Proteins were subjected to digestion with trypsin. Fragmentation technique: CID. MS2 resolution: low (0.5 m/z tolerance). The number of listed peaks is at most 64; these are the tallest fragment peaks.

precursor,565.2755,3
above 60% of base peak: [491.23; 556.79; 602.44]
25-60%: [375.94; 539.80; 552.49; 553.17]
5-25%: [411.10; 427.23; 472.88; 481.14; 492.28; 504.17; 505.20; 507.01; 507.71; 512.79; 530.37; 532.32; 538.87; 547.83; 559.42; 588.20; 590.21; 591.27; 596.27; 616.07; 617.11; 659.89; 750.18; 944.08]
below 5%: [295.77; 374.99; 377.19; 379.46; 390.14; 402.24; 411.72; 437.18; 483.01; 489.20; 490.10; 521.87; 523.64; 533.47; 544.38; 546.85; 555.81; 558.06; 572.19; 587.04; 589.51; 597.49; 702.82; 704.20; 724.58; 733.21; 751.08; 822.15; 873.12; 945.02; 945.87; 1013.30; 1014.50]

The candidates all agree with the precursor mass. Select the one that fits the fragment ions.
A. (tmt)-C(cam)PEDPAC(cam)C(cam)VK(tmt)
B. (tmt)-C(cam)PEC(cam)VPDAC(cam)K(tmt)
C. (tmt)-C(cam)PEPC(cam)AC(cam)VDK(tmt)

(C)
The number of matched b and y ions is 4 for A, 4 for B and 11 for C.

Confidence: near certain
Matched peaks: 295.77 -> y3(2+), 375.94 -> y1, 411.10 -> y5(2+), 437.18 -> b5(2+), 472.88 -> b6(2+), 491.23 -> y2 or y6(2+), 539.80 -> y7(2+), 552.49 -> b7(2+), 559.42 -> prec-H2O(3+), 588.20 -> a3, 590.21 -> y3, 591.27 -> y3 13C, 602.44 -> b8(2+), 616.07 -> b3, 617.11 -> b3 13C, 659.89 -> b9(2+), 750.18 -> y4, 751.08 -> y4 13C, 873.12 -> b5, 944.08 -> b6